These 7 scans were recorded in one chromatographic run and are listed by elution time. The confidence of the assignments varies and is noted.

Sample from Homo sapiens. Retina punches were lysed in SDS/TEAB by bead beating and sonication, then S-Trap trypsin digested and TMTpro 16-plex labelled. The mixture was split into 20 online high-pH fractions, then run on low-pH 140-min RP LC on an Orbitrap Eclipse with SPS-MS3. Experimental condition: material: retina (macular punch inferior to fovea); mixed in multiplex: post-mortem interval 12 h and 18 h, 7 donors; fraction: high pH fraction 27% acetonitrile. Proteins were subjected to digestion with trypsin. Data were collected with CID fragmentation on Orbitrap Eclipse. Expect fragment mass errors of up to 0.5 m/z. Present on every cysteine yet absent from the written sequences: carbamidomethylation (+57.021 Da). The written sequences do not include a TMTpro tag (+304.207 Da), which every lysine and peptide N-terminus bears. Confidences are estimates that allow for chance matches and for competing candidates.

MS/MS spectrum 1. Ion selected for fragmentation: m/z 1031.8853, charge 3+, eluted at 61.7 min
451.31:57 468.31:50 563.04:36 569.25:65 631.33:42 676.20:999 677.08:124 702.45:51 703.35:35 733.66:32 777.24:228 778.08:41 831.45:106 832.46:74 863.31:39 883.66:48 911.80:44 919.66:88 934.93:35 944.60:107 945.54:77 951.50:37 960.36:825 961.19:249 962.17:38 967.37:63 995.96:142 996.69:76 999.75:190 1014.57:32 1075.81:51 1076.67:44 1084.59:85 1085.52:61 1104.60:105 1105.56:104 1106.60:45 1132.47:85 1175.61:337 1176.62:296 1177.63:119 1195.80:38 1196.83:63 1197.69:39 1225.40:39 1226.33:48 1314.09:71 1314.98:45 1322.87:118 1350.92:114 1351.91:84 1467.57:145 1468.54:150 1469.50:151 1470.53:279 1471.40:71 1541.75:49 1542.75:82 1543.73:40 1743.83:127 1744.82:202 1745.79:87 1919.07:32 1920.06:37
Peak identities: 451.31 -> y1 +K | 883.66 -> y2 +K | 996.69 -> y3 +L | 563.04 -> y4++ +Q | 1350.92 -> y6 +PE | 676.20 -> y6++ | 733.66 -> y7++ +D | 777.24 -> y8++ +S | 1919.07 -> y12 | 960.36 -> y12++ | 995.96 -> y13++ +A | 1075.81 -> y14++ +C | 1132.47 -> y15++ +L | 1196.83 -> y16++ +E | 468.31 -> b1 +Y | 631.33 -> b2 +Y | 702.45 -> b3 +A | 831.45 -> b4 +E | 944.60 -> b5 +L | 1104.60 -> b6 +C | 1175.61 -> b7 +A | 1541.75 -> b11 | 1743.83 -> b13 +SD | 945.54 -> b5 isotope | 1176.62 -> b7 isotope | 1351.91 -> y6 isotope | 1920.06 -> y12 isotope
Call: YYAELCAPPGN[+0.9840]SDPEQLKK
Certainty: strong

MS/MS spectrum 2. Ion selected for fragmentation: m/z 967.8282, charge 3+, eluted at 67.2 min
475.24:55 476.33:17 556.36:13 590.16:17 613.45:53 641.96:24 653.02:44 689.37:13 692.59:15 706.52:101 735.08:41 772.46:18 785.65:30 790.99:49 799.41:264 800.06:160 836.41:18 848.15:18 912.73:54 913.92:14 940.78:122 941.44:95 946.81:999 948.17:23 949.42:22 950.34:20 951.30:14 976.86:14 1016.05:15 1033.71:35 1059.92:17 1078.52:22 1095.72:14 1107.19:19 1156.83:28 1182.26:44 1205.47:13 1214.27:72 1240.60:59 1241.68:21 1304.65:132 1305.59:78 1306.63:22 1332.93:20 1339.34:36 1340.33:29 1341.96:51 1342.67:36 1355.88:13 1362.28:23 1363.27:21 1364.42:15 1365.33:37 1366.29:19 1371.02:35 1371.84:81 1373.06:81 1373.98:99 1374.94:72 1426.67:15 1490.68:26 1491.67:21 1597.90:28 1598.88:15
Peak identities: 1078.52 -> y8 | 1304.65 -> y10 +PE | 653.02 -> y10++ | 1490.68 -> y12 +GE | 613.45 -> b5++ | 641.96 -> b6++ +G | 706.52 -> b7++ +E | 735.08 -> b8++ +G | 1597.90 -> b9 +E | 799.41 -> b9++ | 912.73 -> b11++ +PE | 1033.71 -> b13++ +EL | 1156.83 -> b15++ +M[+15.9949]V | 1214.27 -> b16++ +D | 946.81 -> b3-H2O | 1305.59 -> y10 isotope | 1491.67 -> y12 isotope | 1598.88 -> b9 isotope
Call: KLNFNGEGEPEELM[+15.9949]VDNWR
Certainty: very strong

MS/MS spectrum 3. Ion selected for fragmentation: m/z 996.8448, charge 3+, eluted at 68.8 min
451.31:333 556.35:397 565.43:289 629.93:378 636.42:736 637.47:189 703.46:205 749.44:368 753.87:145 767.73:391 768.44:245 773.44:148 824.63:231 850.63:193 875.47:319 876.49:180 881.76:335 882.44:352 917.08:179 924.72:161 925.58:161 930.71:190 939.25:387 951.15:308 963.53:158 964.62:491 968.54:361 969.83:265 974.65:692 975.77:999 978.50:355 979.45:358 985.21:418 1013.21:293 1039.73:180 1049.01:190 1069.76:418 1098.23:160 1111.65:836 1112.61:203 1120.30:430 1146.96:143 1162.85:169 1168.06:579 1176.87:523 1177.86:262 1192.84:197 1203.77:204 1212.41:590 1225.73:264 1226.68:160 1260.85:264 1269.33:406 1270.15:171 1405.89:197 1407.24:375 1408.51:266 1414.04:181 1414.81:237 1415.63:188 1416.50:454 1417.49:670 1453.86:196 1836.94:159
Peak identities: 451.31 -> y1 +K | 565.43 -> y2 +N | 636.42 -> y3 +A | 749.44 -> y4 +I | 850.63 -> y5 +T | 964.62 -> y6 +N | 1225.73 -> y8 +NF | 875.47 -> b5 | 974.65 -> b6 +V | 629.93 -> b8++ +HF | 1405.89 -> b9 +F | 703.46 -> b9++ | 767.73 -> b10++ +E | 882.44 -> b12++ +NN[+0.9840] | 1013.21 -> b14++ +NF | 1120.30 -> b16++ +NT | 1176.87 -> b17++ +I | 1212.41 -> b18++ +A | 1168.06 -> b17-H2O++ | 1203.77 -> b18-H2O++ | 1260.85 -> b19-H2O++ | 556.35 -> b7++ or y7++ | 930.71 -> b13-H2O++ or y13-H2O++ | 939.25 -> b13++ or y13++ | 1049.01 -> y15-NH3++ or y15-H2O++ | 1111.65 -> y7 or b7 | 637.47 -> y3 isotope | 876.49 -> b5 isotope | 1226.68 -> y8 isotope
Call: NVNNEVHFFENN[+0.9840]NFNTIANK
Certainty: very weak
Other contenders: NVNNEVHFFENNN[+0.9840]FNTIANK (very weak); N[+0.9840]VNNEVHFFENNNFNTIANK (very weak); NVN[+0.9840]NEVHFFENNNFNTIANK (very weak)
Localization is not certain.

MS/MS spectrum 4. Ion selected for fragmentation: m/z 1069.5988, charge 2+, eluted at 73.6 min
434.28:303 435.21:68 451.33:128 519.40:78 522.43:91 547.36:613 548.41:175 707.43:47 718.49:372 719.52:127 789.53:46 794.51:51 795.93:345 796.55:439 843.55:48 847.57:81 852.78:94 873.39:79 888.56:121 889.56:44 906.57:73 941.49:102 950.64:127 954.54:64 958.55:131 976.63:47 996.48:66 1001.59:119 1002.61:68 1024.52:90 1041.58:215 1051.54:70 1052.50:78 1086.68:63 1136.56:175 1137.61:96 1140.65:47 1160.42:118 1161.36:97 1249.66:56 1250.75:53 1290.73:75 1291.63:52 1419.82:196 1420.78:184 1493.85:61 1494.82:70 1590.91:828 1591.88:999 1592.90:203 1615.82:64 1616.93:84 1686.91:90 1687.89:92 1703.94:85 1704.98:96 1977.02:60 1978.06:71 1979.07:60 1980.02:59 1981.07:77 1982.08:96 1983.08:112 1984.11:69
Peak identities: 451.33 -> y1 +K | 522.43 -> y2 +A | 718.49 -> y4 +PV | 847.57 -> y5 +E | 976.63 -> y6 +E | 1136.56 -> y7 +C | 1249.66 -> y8 +I | 1493.85 -> y10 +PF | 1590.91 -> y11 +P | 795.93 -> y11++ | 1703.94 -> y12 +I | 852.78 -> y12++ | 434.28 -> b1 +E | 547.36 -> b2 +I | 888.56 -> b5 +PPF | 1001.59 -> b6 +I | 1290.73 -> b8 +CE | 1419.82 -> b9 +E | 1615.82 -> b11 +PV | 1686.91 -> b12 +A | 958.55 -> y6-H2O | 843.55 -> y12-H2O++ | 519.40 -> a2 | 435.21 -> b1 isotope | 548.41 -> b2 isotope | 719.52 -> y4 isotope | 889.56 -> b5 isotope | 1002.61 -> b6 isotope | 1137.61 -> y7 isotope | 1250.75 -> y8 isotope | 1291.63 -> b8 isotope | 1420.78 -> b9 isotope | 1494.82 -> y10 isotope | 1591.88 -> y11 isotope | 1687.89 -> b12 isotope | 1704.98 -> y12 isotope
Call: EIPPFICEEPVAK at M+1
Certainty: very strong

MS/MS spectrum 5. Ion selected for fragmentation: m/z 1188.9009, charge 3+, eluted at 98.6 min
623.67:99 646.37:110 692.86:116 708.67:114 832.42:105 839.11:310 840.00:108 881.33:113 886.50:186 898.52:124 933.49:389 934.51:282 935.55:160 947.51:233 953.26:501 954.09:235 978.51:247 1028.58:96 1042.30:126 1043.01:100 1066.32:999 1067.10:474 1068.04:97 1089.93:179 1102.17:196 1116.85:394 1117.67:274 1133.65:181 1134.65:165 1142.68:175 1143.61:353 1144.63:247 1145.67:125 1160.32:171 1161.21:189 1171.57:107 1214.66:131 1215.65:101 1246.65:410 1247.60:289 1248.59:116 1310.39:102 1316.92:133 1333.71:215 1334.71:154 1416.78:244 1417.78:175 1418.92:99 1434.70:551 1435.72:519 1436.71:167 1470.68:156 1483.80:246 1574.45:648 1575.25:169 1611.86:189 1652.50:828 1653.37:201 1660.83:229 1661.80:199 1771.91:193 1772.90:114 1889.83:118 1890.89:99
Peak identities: 646.37 -> y5 | 832.42 -> y7 +GE | 933.49 -> y8 +T | 1143.61 -> y10 +PI | 1214.66 -> y11 +A | 839.11 -> y15++ | 953.26 -> y17++ +PM | 1066.32 -> y19++ +PE | 1116.85 -> y20++ +T | 1160.32 -> y21++ +S | 947.51 -> b5 | 1133.65 -> b6 +W | 1246.65 -> b7 +L | 1333.71 -> b8 +S | 1660.83 -> b11 +TPE | 1316.92 -> b20++ | 1028.58 -> y9-H2O | 1416.78 -> b9-H2O | 1434.70 -> b9 or y25++ | 934.51 -> y8 isotope | 1134.65 -> b6 isotope | 1144.63 -> y10 isotope | 1215.65 -> y11 isotope | 1247.60 -> b7 isotope | 1334.71 -> b8 isotope | 1417.78 -> b9-H2O isotope | 1661.80 -> b11 isotope
Call: NDYSYWLSTPEPMPM[+15.9949]SMAPITGENIRPF
Certainty: weak
Other contenders: NDYSYWLSTPEPMPMSM[+15.9949]APITGENIRPF (very weak); NDYSYWLSTPEPM[+15.9949]PMSMAPITGENIRPF (very weak)
Localization is not certain.

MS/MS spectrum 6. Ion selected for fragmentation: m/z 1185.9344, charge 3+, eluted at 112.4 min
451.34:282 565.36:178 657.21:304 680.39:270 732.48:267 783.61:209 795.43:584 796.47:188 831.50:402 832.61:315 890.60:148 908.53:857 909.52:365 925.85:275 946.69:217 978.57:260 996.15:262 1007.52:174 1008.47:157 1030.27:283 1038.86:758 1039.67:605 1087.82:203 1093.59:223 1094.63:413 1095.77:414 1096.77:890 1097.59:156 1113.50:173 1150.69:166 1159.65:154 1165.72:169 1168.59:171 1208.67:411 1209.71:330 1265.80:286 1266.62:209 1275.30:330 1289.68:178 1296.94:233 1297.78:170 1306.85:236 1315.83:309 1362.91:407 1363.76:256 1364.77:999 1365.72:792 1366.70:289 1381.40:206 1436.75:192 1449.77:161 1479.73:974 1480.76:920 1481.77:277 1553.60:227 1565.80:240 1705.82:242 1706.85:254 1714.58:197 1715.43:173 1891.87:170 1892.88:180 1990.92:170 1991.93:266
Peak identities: 451.34 -> y1 +K | 565.36 -> y2 +N | 680.39 -> y3 +D | 795.43 -> y4 +D | 908.53 -> y5 +L | 1007.52 -> y6 +V | 1094.63 -> y7 +S | 1208.67 -> y8 +N | 1436.75 -> y10 +N[+0.9840]L | 1565.80 -> y11 +E | 783.61 -> y11++ | 925.85 -> y13++ +WV | 1038.86 -> y15++ +PE | 1096.77 -> y16++ +D | 1289.68 -> y20++ | 1362.91 -> y21++ +F | 732.48 -> b3 +QWI | 831.50 -> b4 +V | 978.57 -> b5 +F | 1093.59 -> b6 +D | 1150.69 -> b7 +G | 1265.80 -> b8 +D | 1364.77 -> b9 +V | 1479.73 -> b10 +D | 1705.82 -> b12 +PE | 1891.87 -> b13 +W | 946.69 -> b13++ | 1990.92 -> b14 +V | 996.15 -> b14++ | 1275.30 -> b19++ | 1381.40 -> b21++ +VL | 890.60 -> y5-H2O | 1030.27 -> y15-H2O++ | 1165.72 -> b17-H2O++ | 1315.83 -> b20-H2O++ | 1553.60 -> b24++ or y24-H2O++ | 796.47 -> y4 isotope | 909.52 -> y5 isotope | 1209.71 -> y8 isotope | 1266.62 -> b8 isotope | 1365.72 -> b9 isotope | 1480.76 -> b10 isotope | 1706.85 -> b12 isotope | 1892.88 -> b13 isotope
Call: QWIVFDGDVDPEWVEN[+0.9840]LNSVLDDNK
Certainty: moderate
Other contenders: QWIVFDGDVDPEWVENLN[+0.9840]SVLDDNK (very weak)
Localization is not certain.

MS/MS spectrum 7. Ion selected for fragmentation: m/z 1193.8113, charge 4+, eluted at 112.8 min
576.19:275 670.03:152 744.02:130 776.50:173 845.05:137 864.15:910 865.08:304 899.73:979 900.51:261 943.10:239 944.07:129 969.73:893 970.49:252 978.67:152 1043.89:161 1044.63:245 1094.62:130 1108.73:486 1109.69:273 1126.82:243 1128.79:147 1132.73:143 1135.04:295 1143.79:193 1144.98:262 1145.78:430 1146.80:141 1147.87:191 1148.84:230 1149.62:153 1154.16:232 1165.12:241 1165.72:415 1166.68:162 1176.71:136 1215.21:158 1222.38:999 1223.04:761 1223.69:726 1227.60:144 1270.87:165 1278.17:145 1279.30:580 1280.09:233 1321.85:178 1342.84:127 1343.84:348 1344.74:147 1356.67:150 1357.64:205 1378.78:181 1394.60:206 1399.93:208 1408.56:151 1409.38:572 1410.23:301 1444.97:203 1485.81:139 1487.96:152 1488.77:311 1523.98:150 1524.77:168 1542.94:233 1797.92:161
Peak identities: 576.19 -> y4 | 776.50 -> y6 +TV | 1222.38 -> y21++ | 1408.56 -> y24++ +MEL | 1487.96 -> y26++ +SA | 1227.60 -> b8 | 1356.67 -> b9 +E | 1485.81 -> b10 +E | 864.15 -> b12++ +QL | 1797.92 -> b13 +A | 899.73 -> b13++ | 1378.78 -> b22++ | 1542.94 -> b25++ +TNL | 1108.73 -> b17++ or b7-H2O
Call: TVFVEDMTEEQLASAMELPCGLTNLGNTCYMNATVQCIR at M+1
Certainty: strong